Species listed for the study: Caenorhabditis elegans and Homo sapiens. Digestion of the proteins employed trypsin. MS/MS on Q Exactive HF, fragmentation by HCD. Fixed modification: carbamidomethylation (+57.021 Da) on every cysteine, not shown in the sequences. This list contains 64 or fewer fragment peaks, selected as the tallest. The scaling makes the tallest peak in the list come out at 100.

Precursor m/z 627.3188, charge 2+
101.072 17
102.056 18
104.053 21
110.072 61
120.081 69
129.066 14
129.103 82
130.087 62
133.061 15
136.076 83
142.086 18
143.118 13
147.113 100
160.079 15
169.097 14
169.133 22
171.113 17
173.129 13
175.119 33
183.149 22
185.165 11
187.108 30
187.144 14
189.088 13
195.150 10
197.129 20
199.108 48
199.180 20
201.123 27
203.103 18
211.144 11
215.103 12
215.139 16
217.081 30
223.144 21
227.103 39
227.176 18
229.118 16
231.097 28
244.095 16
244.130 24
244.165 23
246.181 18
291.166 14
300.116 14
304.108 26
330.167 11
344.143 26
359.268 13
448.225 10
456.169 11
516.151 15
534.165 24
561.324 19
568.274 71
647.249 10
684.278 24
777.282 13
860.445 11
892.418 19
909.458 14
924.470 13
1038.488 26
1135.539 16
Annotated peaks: no assignments
Possible sequences: none found
Neutral mass: 1252.623 Da